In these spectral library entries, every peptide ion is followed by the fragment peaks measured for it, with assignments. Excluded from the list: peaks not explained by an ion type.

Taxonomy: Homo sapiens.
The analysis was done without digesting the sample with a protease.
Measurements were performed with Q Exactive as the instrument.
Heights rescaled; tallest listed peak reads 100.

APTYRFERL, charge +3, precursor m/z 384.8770
141.1019 [3%] <a2> | 169.0970 [1%] <b2> | 288.2034 [1%] <y2> | 532.2864 [3%] <y8-18^2> | 564.3138 [2%] <y4> | 703.3872 [2%] <y5-17>
794.3817 [1%] <internal PTYRFE> | 866.4523 [2%] <y6-17> | 883.4766 [15%] <y6> | 966.5187 [3%] <y7-18> | 967.5050 [2%] <y7-17> | 984.5245 [80%] <y7>
1064.5593 [8%] <y8-17> | 1081.5774 [100%] <y8>
Estimated probability: 0.99

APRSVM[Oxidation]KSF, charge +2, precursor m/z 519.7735
120.0790 [4%] <imm. F> | 141.1023 [3%] <a2> | 166.0863 [12%] <y1> | 235.1077 [9%] <y2-18> | 253.1183 [28%] <y2> | 325.1971 [3%] <b3>
381.2144 [10%] <y3> | 510.7690 [7%] <parent-18^2> | 594.3357 [36%] <b6-64> | 658.3345 [70%] <b6> | 715.3926 [10%] <internal PRSVM[Oxidation]K> | 722.4313 [100%] <b7-64>
786.4277 [52%] <b7> | 809.4653 [71%] <b8-64> | 845.4637 [12%] <a8> | 855.4501 [22%] <b8-18> | 873.4541 [78%] <b8> | 967.5016 [8%] <y8>
Estimated probability: 0.99

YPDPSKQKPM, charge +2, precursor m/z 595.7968
233.1282 [6%] <a2> | 247.1106 [38%] <y2> | 261.1224 [4%] <b2> | 313.1854 [3%] <internal PSK> | 375.2043 [2%] <y3> | 376.1501 [13%] <b3>
441.2422 [4%] <internal PSKQ> | 569.3394 [16%] <internal PSKQK> | 631.3580 [2%] <y5> | 666.3938 [3%] <internal PSKQKP> | 688.3234 [5%] <b6> | 718.3903 [3%] <y6>
798.3834 [5%] <b7-18> | 798.4229 [4%] <y7-17> | 815.4443 [74%] <y7> | 927.4678 [8%] <b8-17> | 930.4727 [16%] <y8> | 944.4839 [35%] <b8>
1041.5261 [4%] <b9> | 1190.5869 [100%] <parent>
Estimated probability: 0.99